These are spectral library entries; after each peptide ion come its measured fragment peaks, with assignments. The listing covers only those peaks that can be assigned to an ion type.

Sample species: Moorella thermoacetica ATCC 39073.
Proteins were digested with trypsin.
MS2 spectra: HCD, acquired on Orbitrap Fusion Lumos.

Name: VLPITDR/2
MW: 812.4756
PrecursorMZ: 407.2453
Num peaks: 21
158.093 32 y1-NH3
175.119 310 y1
183.149 322 int(LP-CO)
185.165 471 a2
211.144 78 int(LP)
213.160 102 b2
273.120 14 y2-NH3
290.146 32 y2
292.164 34 y5-H2O 2+
294.182 61 int(PIT-H2O)
301.169 577 y5 2+
312.193 21 int(PIT)
374.168 49 y3-NH3
391.194 538 y3
398.244 16 precursor-H2O 2+
427.220 31 int(PITD)
486.266 18 y4-H2O
504.278 395 y4
583.324 30 y5-H2O
584.302 46 y5-NH3
601.330 999 y5
Confidence in the match: 0.99